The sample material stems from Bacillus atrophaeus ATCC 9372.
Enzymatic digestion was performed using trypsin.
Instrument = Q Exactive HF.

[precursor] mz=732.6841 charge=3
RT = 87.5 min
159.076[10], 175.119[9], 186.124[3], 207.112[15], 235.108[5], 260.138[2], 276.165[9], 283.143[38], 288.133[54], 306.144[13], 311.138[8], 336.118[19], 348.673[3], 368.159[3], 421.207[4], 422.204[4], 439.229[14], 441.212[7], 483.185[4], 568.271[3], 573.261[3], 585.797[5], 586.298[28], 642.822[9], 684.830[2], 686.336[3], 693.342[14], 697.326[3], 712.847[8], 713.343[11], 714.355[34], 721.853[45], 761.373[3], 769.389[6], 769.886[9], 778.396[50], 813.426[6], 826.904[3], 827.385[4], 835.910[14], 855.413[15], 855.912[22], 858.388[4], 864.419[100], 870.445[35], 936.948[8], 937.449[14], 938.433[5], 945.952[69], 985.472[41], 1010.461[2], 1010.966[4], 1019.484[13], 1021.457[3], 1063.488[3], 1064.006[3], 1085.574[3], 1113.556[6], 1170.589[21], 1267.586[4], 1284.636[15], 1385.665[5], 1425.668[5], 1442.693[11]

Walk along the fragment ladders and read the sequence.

The neutral mass is 2195.030 Da for the 3+ precursor at m/z 732.6841.

Start at 19.018 (water plus a proton) and follow the y series from the C-terminus:
y1 175.119: +156.101 = R
y2 276.165: +101.046 = T
y3 439.229: +163.064 = Y
y4 586.298: +147.069 = F
y5 714.355: +128.057 = Q
y6 813.426: +99.071 = V
y7 870.445: +57.019 = G
y8 985.472: +115.027 = D
y10 1170.589: +185.117 = a gap consistent with G + K
y11 1284.636: +114.047 = N
y12 1385.665: +101.029 = T
y13 1442.693: +57.028 = G
Remaining mass between the last y ion and MH+: 753.34 = an open gap

The b ladder begins at 1.007 (a proton) and is read from the N-terminus:
b2 159.076: +158.069 = a gap consistent with A + S, or G + T
b3 306.144: +147.068 = F

b 306.144 plus y 1442.693 differs from the neutral mass plus two protons by 448.21 = an open gap

Partial sequence: [gap 158.069]F[gap 448.21]GTN[gap 185.117]DGVQFYTR.

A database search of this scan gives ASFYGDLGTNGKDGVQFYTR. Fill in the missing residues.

AS accounts for the 158.069 gap (calc. 158.069).
YGDL accounts for the 448.21 gap (calc. 448.196).
GK accounts for the 185.117 gap (calc. 185.116).
Total: 2195.028 Da calculated, 2195.030 Da from the precursor.

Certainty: confident
Peak assignments:
159.076  b2
175.119  y1
186.124  int. GK
207.112  int. SF-CO
235.108  int. SF
276.165  y2
283.143  int. FY-CO
288.133  b3-H2O
306.144  b3
311.138  int. FY
336.118  int. YGD
348.673  y5-H2O++
368.159  int. FYG
422.204  y3-NH3
439.229  y3
483.185  int. FYGD
585.797  y10++
586.298  y4
642.822  y11++
684.830  y12-NH3++
693.342  y12++
697.326  y5-NH3
712.847  y13-H2O++
713.343  y13-NH3++
714.355  y5
721.853  y13++
769.389  y14-H2O++
769.886  y14-NH3++
778.396  y14++
813.426  y6
826.904  y15-H2O++
835.910  y15++
855.413  y16-H2O++
855.912  y16-NH3++
864.419  y16++
870.445  y7
936.948  y17-H2O++
937.449  y17-H2O++ M+1
945.952  y17++
985.472  y8
1010.966  y18-NH3++
1019.484  y18++
1170.589  y10
1284.636  y11
1385.665  y12
1425.668  y13-NH3
1442.693  y13